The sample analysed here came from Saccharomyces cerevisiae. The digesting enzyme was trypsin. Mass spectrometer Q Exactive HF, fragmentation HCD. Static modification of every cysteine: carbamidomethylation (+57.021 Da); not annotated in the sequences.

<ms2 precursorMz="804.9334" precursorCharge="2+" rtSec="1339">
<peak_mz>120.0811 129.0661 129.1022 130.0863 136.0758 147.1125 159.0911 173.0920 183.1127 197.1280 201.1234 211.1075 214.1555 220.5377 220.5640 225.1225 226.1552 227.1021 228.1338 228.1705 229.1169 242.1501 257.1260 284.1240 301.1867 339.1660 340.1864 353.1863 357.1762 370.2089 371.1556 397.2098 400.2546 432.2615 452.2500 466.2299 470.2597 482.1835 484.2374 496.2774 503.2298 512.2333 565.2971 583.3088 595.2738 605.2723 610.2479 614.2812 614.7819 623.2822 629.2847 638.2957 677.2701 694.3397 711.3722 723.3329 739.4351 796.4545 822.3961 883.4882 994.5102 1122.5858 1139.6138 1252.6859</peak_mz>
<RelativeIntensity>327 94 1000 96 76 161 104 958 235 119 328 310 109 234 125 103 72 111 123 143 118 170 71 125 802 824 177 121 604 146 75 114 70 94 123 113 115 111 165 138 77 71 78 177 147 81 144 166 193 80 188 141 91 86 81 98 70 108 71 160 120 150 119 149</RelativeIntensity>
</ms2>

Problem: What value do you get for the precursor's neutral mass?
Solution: Computed: 1607.852 Da. Method: (m/z − 1.00728) × 2.

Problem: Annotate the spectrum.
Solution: 173.0920 -> y2; 201.1234 -> a2; 211.1075 -> b2-H2O; 214.1555 -> internal QL-CO; 226.1552 -> internal KP; 227.1021 -> internal PE; 228.1338 -> internal VQ; 228.1705 -> internal VK; 229.1169 -> b2; 242.1501 -> internal QL; 257.1260 -> internal QQ; 284.1240 -> internal GPE; 301.1867 -> y3; 339.1660 -> b3-H2O; 340.1864 -> internal PEL; 357.1762 -> b3; 370.2089 -> internal QLQ; 371.1556 -> internal SGPE; 397.2098 -> internal GPEL; 400.2546 -> y4; 452.2500 -> b4-H2O; 470.2597 -> b4; 739.4351 -> y7; 796.4545 -> y8; 883.4882 -> y9; 994.5102 -> y10-NH3; 1122.5858 -> y11-NH3; 1139.6138 -> y11; 1252.6859 -> y12

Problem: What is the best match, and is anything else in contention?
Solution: EVQLQQSGPELVKPG
ID confidence: confident, 99%

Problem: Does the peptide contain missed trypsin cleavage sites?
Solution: No missed cleavages.

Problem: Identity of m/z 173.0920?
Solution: m/z 173.0920 corresponds to y2, i.e. the last 2 residues (PG), charge 1+.

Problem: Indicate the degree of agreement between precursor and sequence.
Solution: By calculation the m/z is 804.9332, which means an error of +0.2 ppm.

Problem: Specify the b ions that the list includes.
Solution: b2, b3 and b4.